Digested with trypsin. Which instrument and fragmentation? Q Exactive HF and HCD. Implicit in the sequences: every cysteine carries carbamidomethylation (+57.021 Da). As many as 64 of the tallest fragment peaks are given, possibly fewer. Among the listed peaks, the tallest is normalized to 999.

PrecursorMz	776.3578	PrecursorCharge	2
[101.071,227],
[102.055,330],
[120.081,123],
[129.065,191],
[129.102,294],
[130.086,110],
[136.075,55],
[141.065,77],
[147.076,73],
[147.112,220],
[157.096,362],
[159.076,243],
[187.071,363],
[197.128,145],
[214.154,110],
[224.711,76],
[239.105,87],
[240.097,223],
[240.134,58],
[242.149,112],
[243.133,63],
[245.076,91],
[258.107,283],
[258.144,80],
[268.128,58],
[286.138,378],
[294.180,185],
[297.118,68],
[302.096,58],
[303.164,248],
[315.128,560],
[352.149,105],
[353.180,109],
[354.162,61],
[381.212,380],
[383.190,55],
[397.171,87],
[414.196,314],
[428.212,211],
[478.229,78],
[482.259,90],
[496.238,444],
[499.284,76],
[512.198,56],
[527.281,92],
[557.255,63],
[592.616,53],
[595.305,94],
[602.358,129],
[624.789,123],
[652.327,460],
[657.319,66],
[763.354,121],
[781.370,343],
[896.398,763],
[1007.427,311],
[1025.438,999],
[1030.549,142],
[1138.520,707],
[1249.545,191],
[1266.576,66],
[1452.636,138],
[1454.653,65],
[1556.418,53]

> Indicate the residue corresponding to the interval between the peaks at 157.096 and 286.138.
It works out to 129.042, which fits glutamate (E) (residue mass 129.043).

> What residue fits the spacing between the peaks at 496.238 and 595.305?
The gap equals 99.067 and corresponds to valine (V), which has a residue mass of 99.068.

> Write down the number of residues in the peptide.
The peptide is 14 residues long.

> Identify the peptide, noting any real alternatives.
{"VGEQLEDEGVDSFK": "fairly confident, 90%"}

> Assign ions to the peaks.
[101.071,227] immonium Q,
[102.055,330] immonium E,
[120.081,123] immonium F,
[129.065,191] ?,
[129.102,294] a2,
[130.086,110] y1-17,
[136.075,55] ?,
[141.065,77] ?,
[147.076,73] ?,
[147.112,220] y1,
[157.096,362] b2,
[159.076,243] internal GE-28,
[187.071,363] internal GE,
[197.128,145] ?,
[214.154,110] internal QL-28,
[224.711,76] ?,
[239.105,87] ?,
[240.097,223] internal EQ-18,
[240.134,58] ?,
[242.149,112] internal QL,
[243.133,63] internal LE,
[245.076,91] internal ED,
[258.107,283] internal EQ,
[258.144,80] a3,
[268.128,58] b3-18,
[286.138,378] b3,
[294.180,185] y2,
[297.118,68] internal GEQ-18,
[302.096,58] internal DEG,
[303.164,248] ?,
[315.128,560] internal GEQ,
[352.149,105] ?,
[353.180,109] ?,
[354.162,61] ?,
[381.212,380] y3,
[383.190,55] ?,
[397.171,87] b4-17,
[414.196,314] b4,
[428.212,211] internal GEQL,
[478.229,78] y4-18,
[482.259,90] ?,
[496.238,444] y4,
[499.284,76] a5,
[512.198,56] ?,
[527.281,92] b5,
[557.255,63] ?,
[592.616,53] ?,
[595.305,94] y5,
[602.358,129] ?,
[624.789,123] y11-18^2+,
[652.327,460] y6,
[657.319,66] ?,
[763.354,121] y7-18,
[781.370,343] y7,
[896.398,763] y8,
[1007.427,311] y9-18,
[1025.438,999] y9,
[1030.549,142] ?,
[1138.520,707] y10,
[1249.545,191] y11-17,
[1266.576,66] y11,
[1452.636,138] y13,
[1454.653,65] ?,
[1556.418,53] ?

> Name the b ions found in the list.
b2, b3, b4 and b5.

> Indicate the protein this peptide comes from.
Transaldolase (AN1_LOCUS22108, A0A654G0W2, Arabidopsis thaliana), residues 403 to 416 (other genes whose proteins hold it: 1).

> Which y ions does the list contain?
y1, y2, y3, y4, y5, y6, y7, y8, y9, y10, y11 and y13.